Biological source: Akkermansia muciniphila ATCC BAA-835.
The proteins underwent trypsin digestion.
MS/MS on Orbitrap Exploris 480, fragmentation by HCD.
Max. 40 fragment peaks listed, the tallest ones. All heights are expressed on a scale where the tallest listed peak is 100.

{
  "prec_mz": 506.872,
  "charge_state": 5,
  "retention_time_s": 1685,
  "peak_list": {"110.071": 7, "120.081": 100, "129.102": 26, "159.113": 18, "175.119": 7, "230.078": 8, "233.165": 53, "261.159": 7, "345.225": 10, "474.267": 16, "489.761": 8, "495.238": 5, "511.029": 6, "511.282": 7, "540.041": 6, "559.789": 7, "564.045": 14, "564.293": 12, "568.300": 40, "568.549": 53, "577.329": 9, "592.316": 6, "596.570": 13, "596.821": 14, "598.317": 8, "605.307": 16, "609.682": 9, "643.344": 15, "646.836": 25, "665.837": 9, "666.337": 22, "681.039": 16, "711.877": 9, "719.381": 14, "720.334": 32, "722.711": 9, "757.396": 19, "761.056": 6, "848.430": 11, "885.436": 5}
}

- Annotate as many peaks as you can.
  175.119 y1 +R | 345.225 y3 +AV | 474.267 y4 +E | 605.307 y5 +M | 720.334 y6 +D | 848.430 y7 +K | 646.836 y11++ | 643.344 y16+++ | 681.039 y17+++ +L | 719.381 y18+++ +D | 757.396 y19+++ +N | 261.159 b2 +FI | 711.877 b12++ | 233.165 a2 | 230.078 ND internal | 110.071 H immonium | 120.081 F immonium

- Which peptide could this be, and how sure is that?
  {"FINDLHDRVKPSFLKDMEAVR": "99%"}

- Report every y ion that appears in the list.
  y1, y3, y4, y5, y6, y7, y11, y16, y17, y18 and y19.

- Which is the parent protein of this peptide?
  oligopeptidase A (Amuc_2167, B2UPU6), residues 298 to 318.

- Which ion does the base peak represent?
  Peak m/z 120.081 -> F immonium: the immonium ion of phenylalanine.